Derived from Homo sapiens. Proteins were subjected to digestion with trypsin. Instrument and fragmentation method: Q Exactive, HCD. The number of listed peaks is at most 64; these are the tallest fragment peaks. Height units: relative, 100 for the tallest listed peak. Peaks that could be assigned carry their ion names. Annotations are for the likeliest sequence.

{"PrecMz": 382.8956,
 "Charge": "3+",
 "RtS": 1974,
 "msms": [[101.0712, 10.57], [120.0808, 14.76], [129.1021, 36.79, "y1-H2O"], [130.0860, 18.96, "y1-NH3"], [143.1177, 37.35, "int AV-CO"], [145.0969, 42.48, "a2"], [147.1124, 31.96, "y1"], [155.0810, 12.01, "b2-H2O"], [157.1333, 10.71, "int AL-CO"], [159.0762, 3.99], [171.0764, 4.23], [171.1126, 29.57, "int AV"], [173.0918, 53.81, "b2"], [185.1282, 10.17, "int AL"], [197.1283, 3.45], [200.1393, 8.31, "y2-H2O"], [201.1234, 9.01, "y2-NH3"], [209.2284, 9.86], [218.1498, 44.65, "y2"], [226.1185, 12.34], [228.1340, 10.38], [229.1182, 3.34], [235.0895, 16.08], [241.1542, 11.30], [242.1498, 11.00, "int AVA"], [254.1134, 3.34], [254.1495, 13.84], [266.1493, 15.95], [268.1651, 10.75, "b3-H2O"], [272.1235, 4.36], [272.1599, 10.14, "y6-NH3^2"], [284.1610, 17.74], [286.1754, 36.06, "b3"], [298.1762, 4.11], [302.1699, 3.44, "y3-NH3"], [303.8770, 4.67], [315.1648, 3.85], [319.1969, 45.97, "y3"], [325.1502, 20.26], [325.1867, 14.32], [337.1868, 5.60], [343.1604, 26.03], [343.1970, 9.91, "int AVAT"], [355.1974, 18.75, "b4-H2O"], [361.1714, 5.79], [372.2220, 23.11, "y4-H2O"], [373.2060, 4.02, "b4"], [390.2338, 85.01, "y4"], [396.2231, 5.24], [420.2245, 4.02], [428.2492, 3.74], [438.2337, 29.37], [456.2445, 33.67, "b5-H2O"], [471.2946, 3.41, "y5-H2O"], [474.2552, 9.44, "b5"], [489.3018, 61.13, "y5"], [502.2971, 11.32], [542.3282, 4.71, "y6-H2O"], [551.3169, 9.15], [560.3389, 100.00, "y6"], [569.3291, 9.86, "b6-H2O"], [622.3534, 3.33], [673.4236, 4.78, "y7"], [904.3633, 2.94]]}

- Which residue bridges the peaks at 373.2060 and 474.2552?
  The observed gap, 101.0492, agrees with the residue mass of threonine (T), 101.0477.

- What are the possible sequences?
  TALSTIAVATAK - 99%

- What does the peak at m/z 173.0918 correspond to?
  m/z 173.0918 represents b2, namely the first 2 residues (TA), charge 1+.

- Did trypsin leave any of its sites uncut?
  No.